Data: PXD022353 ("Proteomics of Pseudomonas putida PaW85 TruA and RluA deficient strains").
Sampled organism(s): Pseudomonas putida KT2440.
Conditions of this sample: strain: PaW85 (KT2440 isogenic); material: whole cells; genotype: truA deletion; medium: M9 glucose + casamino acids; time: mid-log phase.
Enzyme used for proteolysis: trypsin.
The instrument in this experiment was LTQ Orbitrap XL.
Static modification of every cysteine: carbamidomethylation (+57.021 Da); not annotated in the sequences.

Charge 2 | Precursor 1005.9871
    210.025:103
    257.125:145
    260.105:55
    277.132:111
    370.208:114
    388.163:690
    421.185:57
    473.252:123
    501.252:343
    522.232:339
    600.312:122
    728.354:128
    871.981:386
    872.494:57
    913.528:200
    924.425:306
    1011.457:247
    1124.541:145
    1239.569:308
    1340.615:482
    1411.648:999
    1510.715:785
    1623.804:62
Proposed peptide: MGAQIVATDLSGTMLTNCK
P(correct): 0.99
Mods: only the fixed ones | Calculated mass: 2009.9584 Da | Mass error: +0.6 ppm | Share of listed intensity explained: 84% | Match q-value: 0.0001 | Measured neutral mass: 2009.960 Da | Residues the ladder does not order: M1-A3, G12-L15, N17-K19
Peaks accounted for:
* 257.125 = int GAQ
* 260.105 = b3
* 370.208 = int GAQI
* 388.163 = b4
* 421.185 = y3
* 473.252 = a5
* 501.252 = b5
* 522.232 = y4
* 600.312 = b6
* 924.425 = y8
* 1011.457 = y9
* 1124.541 = y10
* 1239.569 = y11
* 1340.615 = y12
* 1411.648 = y13
* 1510.715 = y14
* 1623.804 = y15